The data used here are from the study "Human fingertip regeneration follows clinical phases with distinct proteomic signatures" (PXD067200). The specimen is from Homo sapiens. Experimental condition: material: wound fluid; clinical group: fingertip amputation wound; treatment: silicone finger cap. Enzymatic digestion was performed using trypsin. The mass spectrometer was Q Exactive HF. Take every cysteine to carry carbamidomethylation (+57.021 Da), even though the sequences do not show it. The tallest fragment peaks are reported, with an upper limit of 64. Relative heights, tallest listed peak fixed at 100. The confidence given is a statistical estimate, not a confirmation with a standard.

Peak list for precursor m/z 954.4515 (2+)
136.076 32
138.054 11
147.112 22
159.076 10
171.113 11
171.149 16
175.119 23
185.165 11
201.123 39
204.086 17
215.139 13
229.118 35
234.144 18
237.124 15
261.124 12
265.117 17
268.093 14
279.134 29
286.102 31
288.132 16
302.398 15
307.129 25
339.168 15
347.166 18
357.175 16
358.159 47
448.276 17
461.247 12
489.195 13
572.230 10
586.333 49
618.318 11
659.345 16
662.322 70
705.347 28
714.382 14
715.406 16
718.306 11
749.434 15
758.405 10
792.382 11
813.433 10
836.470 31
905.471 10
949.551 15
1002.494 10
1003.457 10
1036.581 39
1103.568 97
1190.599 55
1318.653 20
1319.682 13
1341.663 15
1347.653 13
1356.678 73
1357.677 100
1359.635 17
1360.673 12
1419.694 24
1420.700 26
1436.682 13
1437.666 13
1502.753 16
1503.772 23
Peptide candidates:
- DIQ(+0.98)MTQTPSSLSASLGDR | 0.95
Precursor neutral mass: 1906.888 Da | Order taken from the database: D1-I2, T7-S9, S10-L11, A13-L15, G16-D17
Peak identities:
- y_1, 175.119
- a_2, 201.123
- b_2, 229.118
- y_3, 347.166
- b_3, 358.159
- b_4, 489.195
- b_5-H2O, 572.230
- y_6, 618.318
- y_7, 705.347
- b_6, 718.306
- y_9, 905.471
- y_12, 1190.599
- y_13, 1318.653
- y_14, 1419.694
- y_14 isotope, 1420.700